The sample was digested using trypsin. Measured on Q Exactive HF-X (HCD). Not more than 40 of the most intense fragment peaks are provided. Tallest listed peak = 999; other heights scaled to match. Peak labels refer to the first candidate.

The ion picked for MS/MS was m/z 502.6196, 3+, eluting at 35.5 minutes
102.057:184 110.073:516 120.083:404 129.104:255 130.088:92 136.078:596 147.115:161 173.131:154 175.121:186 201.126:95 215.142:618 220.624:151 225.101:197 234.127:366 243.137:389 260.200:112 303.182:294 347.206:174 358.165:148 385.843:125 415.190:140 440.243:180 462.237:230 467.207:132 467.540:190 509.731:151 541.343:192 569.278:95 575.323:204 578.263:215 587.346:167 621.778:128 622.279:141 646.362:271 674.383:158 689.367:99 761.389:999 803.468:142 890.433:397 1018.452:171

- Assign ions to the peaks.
  - 147.12: y1
- 260.20: y2
- 587.35: y5
- 674.38: y6
- 689.37: y12 2+
- 541.34: b5
- 129.10: y1-H2O
- 130.09: y1-NH3
- 102.06: imm(E)
- 136.08: imm(Y)

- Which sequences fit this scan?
    KIVEAYQSPETIK - 99%

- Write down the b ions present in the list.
  b5.

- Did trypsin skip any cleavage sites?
  After K1; 1 in total.

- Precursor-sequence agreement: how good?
  Calculated m/z 502.6118 implies an error of +15.4 ppm.

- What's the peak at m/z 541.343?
  It is b5 at m/z 541.343: the first 5 residues (KIVEA), charge 1+.